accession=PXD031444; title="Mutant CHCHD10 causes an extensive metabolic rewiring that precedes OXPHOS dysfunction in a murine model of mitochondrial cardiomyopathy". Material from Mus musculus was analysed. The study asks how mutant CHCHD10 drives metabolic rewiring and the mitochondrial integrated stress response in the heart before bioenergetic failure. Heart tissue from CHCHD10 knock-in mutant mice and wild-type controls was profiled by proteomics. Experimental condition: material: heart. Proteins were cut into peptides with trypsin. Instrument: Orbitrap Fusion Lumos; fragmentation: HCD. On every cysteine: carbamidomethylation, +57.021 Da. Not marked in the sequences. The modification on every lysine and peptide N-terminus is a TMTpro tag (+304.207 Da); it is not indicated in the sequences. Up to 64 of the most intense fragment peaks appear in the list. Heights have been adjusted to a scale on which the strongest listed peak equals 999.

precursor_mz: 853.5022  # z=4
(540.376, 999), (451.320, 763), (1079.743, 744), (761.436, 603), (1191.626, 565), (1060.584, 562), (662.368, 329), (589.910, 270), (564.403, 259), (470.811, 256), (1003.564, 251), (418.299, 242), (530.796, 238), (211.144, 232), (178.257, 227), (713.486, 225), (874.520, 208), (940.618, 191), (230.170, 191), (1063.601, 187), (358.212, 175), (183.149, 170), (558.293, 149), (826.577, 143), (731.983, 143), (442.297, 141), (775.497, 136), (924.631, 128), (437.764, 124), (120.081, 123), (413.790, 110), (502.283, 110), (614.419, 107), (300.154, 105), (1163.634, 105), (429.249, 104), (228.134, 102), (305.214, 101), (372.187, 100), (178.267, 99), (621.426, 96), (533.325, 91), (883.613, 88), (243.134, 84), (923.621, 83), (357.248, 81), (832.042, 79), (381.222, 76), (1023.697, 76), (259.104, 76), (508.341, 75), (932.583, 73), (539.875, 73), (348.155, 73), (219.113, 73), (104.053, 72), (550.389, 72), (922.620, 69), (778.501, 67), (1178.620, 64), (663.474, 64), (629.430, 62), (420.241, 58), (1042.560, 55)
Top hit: DIEVLEGMPLFAELSGNLVPVKK
Posterior probability: 99%
Other candidates: -
Modified residues: only the fixed ones; Chemical formula: C138[13C]21H263N29[15N]6O43S; Error: +2.4 ppm; From protein: Ankyrin-1 (Ank1, Q02357); Protein positions: 1280-1302; Organism: Mus musculus; Observed mass: 3409.980 Da; Stretches of unproven order: P9-E13, G16-L18, P20-K22
Identified fragments: y4++ = 540.376 | y1 = 451.320 | y4 = 1079.743 | b4 = 761.436 | b8 = 1191.626 | b7 = 1060.584 | b3 = 662.368 | y5++ = 589.910 | b6 = 1003.564 | internal PL = 211.144 | b5 = 874.520 | internal PLF = 358.212 | internal PL-CO = 183.149 | internal PLFAE = 558.293 | y8++ = 731.983 | y9++ = 775.497 | F immonium = 120.081 | internal LEG = 300.154 | a8 = 1163.634 | internal PLFA = 429.249 | internal NL = 228.134 | intact tag = 305.214 | internal LSGN = 372.187 | b2 = 533.325 | internal IE = 243.134 | y10++ = 832.042 | internal SGN = 259.104 | internal FAE = 348.155 | internal FA = 219.113 | M immonium = 104.053 | internal PVK = 629.430 | b1 = 420.241